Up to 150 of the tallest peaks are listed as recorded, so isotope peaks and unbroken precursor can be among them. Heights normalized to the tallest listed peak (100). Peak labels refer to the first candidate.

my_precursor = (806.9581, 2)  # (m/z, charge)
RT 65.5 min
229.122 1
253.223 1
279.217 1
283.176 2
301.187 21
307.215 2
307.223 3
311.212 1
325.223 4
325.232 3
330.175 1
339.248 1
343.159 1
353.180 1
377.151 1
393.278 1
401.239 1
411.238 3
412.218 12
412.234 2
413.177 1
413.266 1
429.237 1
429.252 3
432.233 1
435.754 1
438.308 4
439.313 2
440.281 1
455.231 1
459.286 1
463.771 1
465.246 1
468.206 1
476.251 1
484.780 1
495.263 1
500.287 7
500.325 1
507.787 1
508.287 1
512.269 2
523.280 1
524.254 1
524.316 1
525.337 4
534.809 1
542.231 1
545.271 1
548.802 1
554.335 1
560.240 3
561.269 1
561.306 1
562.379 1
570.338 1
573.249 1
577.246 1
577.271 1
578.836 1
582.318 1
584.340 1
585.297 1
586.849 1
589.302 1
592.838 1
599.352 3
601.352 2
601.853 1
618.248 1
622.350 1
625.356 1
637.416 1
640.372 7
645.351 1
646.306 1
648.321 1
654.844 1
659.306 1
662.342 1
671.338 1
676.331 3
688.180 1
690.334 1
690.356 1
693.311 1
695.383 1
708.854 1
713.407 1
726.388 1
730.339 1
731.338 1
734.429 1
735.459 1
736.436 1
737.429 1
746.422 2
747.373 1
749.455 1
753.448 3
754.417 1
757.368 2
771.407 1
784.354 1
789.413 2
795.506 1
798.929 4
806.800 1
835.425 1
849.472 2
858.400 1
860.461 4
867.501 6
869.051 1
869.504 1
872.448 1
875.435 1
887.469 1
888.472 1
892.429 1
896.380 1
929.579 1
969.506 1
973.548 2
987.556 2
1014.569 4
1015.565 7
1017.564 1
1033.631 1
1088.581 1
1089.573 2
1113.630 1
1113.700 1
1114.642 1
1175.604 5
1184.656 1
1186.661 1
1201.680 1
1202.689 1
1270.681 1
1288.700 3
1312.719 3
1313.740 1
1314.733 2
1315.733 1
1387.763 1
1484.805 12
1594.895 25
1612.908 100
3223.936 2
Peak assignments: 301.187 [y3]; 429.252 [y4]; 500.287 [y5]; 599.352 [y6]; 746.422 [y7]; 860.461 [y8]; 973.548 [y9]; 1088.581 [y10]; 1175.604 [y11]; 1288.700 [y12]; 1387.763 [y13]; 1484.805 [y14]; 325.223 [b3]; 438.308 [b4]; 525.337 [b5]; 640.372 [b6]; 753.448 [b7]; 867.501 [b8]; 1014.569 [b9]; 507.787 [b9^2+]; 1113.630 [b10]; 1184.656 [b11]; 592.838 [b11^2+]; 1312.719 [b12]; 283.176 [y3-18]; 411.238 [y4-18]; 412.218 [y4-17]; 582.318 [y6-17]; 1270.681 [y12-18]; 307.215 [b3-18]; 622.350 [b6-18]; 736.436 [b7-17]; 849.472 [b8-18]; 548.802 [b10-17^2+]; 1612.908 [parent]; 343.159 [int DIN]; 429.237 [int LSDI]; 512.269 [int PVLSD]; 625.356 [int PVLSDI]; 439.313 [b4 M+1]; 1114.642 [b10 M+1]
Top candidate: KPVLSDINFVAQPGK (prob. 99%)
Molecular formula: C74H121N19O21; Theoretical neutral mass: 1611.8984 Da; Explained intensity: 61%; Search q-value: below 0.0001; Organism: Schizosaccharomyces pombe

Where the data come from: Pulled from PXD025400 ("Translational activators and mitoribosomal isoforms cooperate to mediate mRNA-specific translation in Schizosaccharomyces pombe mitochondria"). Source species: Schizosaccharomyces pombe 927. Enzyme: trypsin. Analysis was carried out on timsTOF Pro.